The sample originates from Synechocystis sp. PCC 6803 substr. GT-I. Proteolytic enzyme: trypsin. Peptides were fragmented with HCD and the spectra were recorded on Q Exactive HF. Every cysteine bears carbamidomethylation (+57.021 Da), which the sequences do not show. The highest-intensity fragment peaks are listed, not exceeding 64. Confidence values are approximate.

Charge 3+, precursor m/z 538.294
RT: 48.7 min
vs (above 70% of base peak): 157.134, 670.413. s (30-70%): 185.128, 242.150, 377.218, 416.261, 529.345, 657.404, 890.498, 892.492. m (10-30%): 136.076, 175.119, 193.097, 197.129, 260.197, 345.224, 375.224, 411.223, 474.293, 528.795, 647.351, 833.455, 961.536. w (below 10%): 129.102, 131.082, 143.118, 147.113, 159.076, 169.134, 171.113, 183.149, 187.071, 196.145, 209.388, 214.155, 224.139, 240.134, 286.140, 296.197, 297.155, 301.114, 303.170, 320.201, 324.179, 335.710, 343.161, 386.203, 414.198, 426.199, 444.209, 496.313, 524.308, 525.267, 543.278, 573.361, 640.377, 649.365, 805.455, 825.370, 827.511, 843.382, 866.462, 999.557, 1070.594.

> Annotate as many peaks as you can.
175.119 is y1 | 345.224 is y3 | 416.261 is y4 | 529.345 is y5 | 657.404 is y6 | 827.511 is y8 | 999.557 is y10 | 1070.594 is y11 | 159.076 is b2 | 444.209 is b5 | 543.278 is b6 | 843.382 is b10 | 640.377 is y6-NH3 | 240.134 is b3-H2O | 426.199 is b5-H2O | 525.267 is b6-H2O | 825.370 is b10-H2O | 131.082 is a2 | 242.150 is internal-AVA | 286.140 is internal-VDA | 301.114 is internal-AGDG | 343.161 is internal-VAGD | 414.198 is internal-DGIQ

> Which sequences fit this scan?
1) GTVDAVAGDGIQLAGLR	99%